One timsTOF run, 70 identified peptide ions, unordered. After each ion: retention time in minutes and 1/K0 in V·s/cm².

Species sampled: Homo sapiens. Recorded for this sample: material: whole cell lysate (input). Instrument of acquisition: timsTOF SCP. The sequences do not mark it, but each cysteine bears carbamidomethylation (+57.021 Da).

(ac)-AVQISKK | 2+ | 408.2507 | 15.0 min | 0.744
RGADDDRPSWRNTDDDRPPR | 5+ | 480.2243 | 14.1 min | 0.803
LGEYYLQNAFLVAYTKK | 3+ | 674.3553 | 48.6 min | 0.928
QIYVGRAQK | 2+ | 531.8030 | 12.8 min | 0.858
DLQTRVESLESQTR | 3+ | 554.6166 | 30.7 min | 0.835
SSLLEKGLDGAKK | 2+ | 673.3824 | 20.8 min | 0.985
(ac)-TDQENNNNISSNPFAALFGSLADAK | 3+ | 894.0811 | 63.9 min | 1.110
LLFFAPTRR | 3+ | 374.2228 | 37.7 min | 0.708
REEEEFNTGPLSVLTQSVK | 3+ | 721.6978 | 46.7 min | 0.861
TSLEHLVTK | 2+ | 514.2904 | 21.3 min | 0.855
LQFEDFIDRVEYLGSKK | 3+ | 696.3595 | 51.3 min | 0.920
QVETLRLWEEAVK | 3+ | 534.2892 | 41.2 min | 0.834
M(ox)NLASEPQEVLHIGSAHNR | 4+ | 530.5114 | 35.6 min | 0.804
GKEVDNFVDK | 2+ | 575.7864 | 16.2 min | 0.886
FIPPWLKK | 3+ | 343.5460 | 36.3 min | 0.672
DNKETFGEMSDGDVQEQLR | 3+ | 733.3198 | 31.1 min | 0.888
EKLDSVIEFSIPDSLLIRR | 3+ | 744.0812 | 53.3 min | 1.026
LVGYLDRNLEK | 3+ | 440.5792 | 27.4 min | 0.759
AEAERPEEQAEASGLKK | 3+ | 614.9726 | 13.3 min | 0.889
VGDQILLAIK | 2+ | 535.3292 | 41.3 min | 0.842
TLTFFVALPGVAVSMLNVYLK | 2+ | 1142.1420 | 64.8 min | 1.338
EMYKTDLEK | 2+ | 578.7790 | 16.1 min | 0.914
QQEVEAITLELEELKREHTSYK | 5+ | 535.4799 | 41.9 min | 0.814
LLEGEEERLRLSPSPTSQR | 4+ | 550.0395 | 29.5 min | 0.860
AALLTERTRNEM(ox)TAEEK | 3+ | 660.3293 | 20.1 min | 0.913
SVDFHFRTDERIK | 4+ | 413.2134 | 25.9 min | 0.707
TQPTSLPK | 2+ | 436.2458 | 14.8 min | 0.787
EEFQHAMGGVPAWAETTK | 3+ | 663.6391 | 35.2 min | 0.939
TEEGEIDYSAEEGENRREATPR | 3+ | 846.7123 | 17.8 min | 1.042
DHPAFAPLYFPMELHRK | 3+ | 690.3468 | 43.6 min | 0.956
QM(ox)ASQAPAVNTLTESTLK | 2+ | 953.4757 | 35.3 min | 1.149
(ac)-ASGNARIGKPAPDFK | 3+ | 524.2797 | 21.3 min | 0.850
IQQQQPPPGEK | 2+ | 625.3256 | 11.3 min | 0.901
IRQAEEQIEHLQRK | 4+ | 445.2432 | 15.9 min | 0.717
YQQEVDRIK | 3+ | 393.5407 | 13.8 min | 0.712
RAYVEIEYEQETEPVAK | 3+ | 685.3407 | 29.2 min | 0.951
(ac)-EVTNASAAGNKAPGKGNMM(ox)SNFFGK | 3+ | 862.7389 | 30.4 min | 1.073
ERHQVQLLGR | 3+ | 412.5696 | 16.6 min | 0.773
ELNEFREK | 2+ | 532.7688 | 15.2 min | 0.858
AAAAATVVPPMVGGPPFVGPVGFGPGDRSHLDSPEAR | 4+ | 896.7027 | 49.9 min | 1.064
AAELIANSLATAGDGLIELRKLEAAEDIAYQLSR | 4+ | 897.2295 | 62.0 min | 1.074
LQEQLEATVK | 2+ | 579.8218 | 22.6 min | 0.897
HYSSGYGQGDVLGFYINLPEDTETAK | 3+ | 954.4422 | 50.1 min | 1.035
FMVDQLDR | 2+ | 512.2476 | 30.4 min | 0.843
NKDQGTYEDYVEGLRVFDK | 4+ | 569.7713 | 40.5 min | 0.850
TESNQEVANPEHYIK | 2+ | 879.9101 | 24.6 min | 1.104
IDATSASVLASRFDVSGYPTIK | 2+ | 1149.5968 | 45.8 min | 1.414
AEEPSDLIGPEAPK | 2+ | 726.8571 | 29.8 min | 0.982
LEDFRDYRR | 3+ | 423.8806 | 17.7 min | 0.716
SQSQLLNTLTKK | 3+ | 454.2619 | 27.7 min | 0.720
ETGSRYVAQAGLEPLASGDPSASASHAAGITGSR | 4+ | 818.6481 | 33.5 min | 1.060
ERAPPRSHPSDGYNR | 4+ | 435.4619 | 10.8 min | 0.788
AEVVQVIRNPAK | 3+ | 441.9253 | 23.1 min | 0.782
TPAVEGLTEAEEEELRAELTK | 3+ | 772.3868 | 45.4 min | 0.986
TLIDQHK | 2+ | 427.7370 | 11.7 min | 0.754
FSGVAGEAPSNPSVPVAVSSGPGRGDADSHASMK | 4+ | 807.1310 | 30.3 min | 1.042
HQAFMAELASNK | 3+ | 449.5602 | 26.2 min | 0.741
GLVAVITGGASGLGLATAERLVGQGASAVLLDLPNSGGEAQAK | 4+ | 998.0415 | 63.4 min | 1.228
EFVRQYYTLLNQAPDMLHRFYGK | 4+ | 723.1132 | 51.5 min | 0.928
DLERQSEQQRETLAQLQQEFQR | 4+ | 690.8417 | 39.5 min | 0.892
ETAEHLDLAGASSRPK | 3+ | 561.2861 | 18.4 min | 0.861
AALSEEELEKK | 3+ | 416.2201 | 17.5 min | 0.694
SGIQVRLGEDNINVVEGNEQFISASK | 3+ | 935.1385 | 43.2 min | 0.996
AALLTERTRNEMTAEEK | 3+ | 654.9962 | 20.1 min | 0.899
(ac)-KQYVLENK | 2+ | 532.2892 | 18.9 min | 0.867
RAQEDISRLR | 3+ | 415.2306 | 13.7 min | 0.730
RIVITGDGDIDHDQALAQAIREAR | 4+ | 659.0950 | 36.8 min | 0.945
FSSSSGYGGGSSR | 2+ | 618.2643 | 12.4 min | 0.889
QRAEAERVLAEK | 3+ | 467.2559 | 13.6 min | 0.757
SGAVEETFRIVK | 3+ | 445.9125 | 30.0 min | 0.757